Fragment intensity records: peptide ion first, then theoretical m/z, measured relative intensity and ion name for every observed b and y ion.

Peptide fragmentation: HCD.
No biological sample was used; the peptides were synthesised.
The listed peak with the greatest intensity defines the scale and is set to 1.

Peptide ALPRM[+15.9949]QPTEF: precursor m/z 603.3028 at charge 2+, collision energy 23
- 166.086=0.039 <y1+>
- 185.128=0.124 <b2+>
- 282.181=0.003 <b3+>
- 295.129=0.043 <y2+>
- 357.192=0.013 <b6++>
- 396.177=0.004 <y3+>
- 405.718=0.016 <b7++>
- 438.282=0.010 <b4+>
- 456.242=0.061 <b8++>
- 493.229=0.164 <y4+>
- 511.242=1.000 <y8++>
- 520.763=0.380 <b9++>
- 567.784=0.023 <y9++>
- 585.318=0.020 <b5+>
- 621.288=0.007 <y5+>
- 713.376=0.171 <b6+>
- 768.323=0.005 <y6+>
- 810.429=0.003 <b7+>
- 911.477=0.083 <b8+>
- 924.424=0.008 <y7+>
- 1021.477=0.220 <y8+>
- 1040.519=0.037 <b9+>

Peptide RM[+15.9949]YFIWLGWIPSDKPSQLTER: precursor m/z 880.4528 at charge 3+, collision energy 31
- 175.119=0.105 <y1+>
- 457.223=0.063 <b6++>
- 479.769=0.059 <y8++>
- 513.765=0.061 <b7++>
- 542.276=0.078 <b8++>
- 580.799=0.055 <y10++>
- 629.325=0.652 <y11++>
- 635.315=0.036 <b9++>
- 685.867=0.081 <y12++>
- 727.360=0.133 <b5+>
- 807.418=0.041 <y14++>
- 830.437=0.442 <y7+>
- 913.439=0.134 <b6+>
- 958.532=0.142 <y8+>
- 1026.523=0.097 <b7+>
- 1083.544=0.370 <b8+>
- 1160.591=0.056 <y10+>
- 1257.643=1.000 <y11+>
- 1269.624=0.177 <b9+>
- 1370.727=0.068 <y12+>
- 1382.708=0.131 <b10+>
- 1613.828=0.045 <y14+>

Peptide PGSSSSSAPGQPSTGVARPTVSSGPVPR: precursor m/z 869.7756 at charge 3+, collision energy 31
- 155.081=0.071 <b2+>
- 175.119=0.013 <y1+>
- 242.114=0.100 <b3+>
- 272.172=0.017 <y2+>
- 329.146=0.059 <b4+>
- 416.178=0.033 <b5+>
- 468.293=0.003 <y4+>
- 498.777=0.004 <y10++>
- 503.210=0.020 <b6+>
- 525.314=0.008 <y5+>
- 576.828=0.004 <y11++>
- 590.242=0.028 <b7+>
- 612.346=0.013 <y6+>
- 661.279=0.083 <b8+>
- 661.881=0.006 <y13++>
- 690.391=0.021 <y14++>
- 699.378=0.007 <y7+>
- 740.915=0.013 <y15++>
- 758.332=0.003 <b9+>
- 784.431=0.015 <y16++>
- 806.390=0.009 <b18++>
- 832.958=0.348 <y17++>
- 896.987=0.027 <y18++>
- 925.498=0.058 <y19++>
- 943.412=0.024 <b11+>
- 974.024=1.000 <y20++>
- 996.547=0.037 <y10+>
- 1009.543=0.176 <y21++>
- 1053.059=0.160 <y22++>
- 1070.517=0.010 <b24++>
- 1096.575=0.133 <y23++>
- 1140.091=0.087 <y24++>
- 1168.578=0.007 <b26++>
- 1183.607=0.044 <y25++>
- 1227.123=0.042 <y26++>
- 1255.633=0.052 <y27++>